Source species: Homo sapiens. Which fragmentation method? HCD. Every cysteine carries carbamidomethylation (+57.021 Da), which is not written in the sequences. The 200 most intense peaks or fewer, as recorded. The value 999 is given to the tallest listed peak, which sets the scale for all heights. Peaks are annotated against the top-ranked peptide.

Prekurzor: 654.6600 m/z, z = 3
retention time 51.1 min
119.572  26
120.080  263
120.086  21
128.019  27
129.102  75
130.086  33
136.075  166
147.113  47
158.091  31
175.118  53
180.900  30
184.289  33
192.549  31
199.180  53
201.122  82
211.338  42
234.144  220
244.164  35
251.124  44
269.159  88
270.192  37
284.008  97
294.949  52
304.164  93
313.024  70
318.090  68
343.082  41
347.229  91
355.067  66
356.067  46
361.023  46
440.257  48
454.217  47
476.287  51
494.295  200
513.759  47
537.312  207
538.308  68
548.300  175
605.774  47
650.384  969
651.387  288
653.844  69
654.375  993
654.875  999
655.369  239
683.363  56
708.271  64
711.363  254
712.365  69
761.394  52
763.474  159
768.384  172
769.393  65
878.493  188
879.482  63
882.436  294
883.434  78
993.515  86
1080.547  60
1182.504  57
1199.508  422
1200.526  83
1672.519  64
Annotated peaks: 147.113 (y1 +K), 234.144 (y2 +S), 347.229 (y3 +L), 494.295 (y4 +F), 650.384 (y6 +GV), 763.474 (y7 +I), 878.493 (y8 +D), 993.515 (y9 +D), 1080.547 (y10 +S), 548.300 (b4), 711.363 (b5 +Y), 768.384 (b6 +G), 1199.508 (b10), 129.102 (y1-H2O), 130.086 (y1-NH3), 476.287 (y4-H2O), 683.363 (a5), 201.122 (internal LS), 304.164 (internal GVF), 120.080 (imm(F)), 136.075 (imm(Y)), 651.387 (y6 13C), 712.365 (b5 13C), 769.393 (b6 13C)
Peptide call: [Acetyl]-VKMFYGNSDDIGVFLSK - confident
Modifications: acetylation on the N-terminus
Error: -1.2 ppm
Measured neutral mass: 1960.958 Da
Order not fixed by the main ion series: V1-F4, G12-V13